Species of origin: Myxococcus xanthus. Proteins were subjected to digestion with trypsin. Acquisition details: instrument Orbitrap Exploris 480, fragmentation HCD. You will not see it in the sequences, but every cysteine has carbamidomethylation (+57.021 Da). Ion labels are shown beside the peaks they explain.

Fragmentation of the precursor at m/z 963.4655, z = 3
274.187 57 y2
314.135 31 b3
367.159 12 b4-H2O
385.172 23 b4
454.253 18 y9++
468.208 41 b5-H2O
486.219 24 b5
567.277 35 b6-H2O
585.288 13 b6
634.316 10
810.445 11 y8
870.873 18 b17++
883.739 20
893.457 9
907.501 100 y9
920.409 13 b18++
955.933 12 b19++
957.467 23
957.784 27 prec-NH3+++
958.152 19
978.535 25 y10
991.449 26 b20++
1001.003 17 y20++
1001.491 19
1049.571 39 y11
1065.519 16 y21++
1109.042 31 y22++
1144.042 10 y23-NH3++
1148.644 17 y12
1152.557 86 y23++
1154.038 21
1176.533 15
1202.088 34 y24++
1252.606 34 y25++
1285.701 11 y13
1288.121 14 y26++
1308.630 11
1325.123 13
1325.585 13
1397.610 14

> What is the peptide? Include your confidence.
PDTATVSSESEFSGHAHVAAPPPAGVDVR - 98%

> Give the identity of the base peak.
The peak at m/z 907.501 is the ion y9, which here means the last 9 residues (PPPAGVDVR), charge 1+.

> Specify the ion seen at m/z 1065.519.
Identity of m/z 1065.519: y21++ - the last 21 residues (ESEFSGHAHVAAPPPAGVDVR), charge 2+.

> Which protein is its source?
Biotin synthase (bioB, Q1DCV9), residues 2 to 30.

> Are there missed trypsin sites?
No.